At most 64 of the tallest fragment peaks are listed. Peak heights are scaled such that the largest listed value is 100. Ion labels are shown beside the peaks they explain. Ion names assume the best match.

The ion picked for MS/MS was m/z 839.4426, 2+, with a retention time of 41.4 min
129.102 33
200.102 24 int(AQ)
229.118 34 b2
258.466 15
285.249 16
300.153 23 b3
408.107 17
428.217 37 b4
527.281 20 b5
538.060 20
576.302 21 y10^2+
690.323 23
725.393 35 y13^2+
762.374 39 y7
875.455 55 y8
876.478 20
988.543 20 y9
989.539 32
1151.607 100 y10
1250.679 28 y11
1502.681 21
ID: VEAQVYILSKEEGGR
Confidence in the match: 99%
Other possibilities: -
Modifications: none
Precursor error: -1.6 ppm
Share of listed intensity explained: 69%
Cleavages seen: 7 of 14
Protein match: Elongation factor Tu, mitochondrial (TUFM, P49411)
Protein positions: 355-369
Species: Homo sapiens
Observed mass: 1676.871 Da
Residues the ladder does not order: V1-E2, S9-R15

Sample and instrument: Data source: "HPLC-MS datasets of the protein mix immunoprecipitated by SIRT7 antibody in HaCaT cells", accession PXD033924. Derived from Homo sapiens. Conditions of this sample: strain: HaCaT; material: keratinocyte cell lysate; medium: DMEM with 10% fetal bovine serum. The sample was digested using trypsin. Recorded with HCD fragmentation (instrument: Orbitrap Fusion).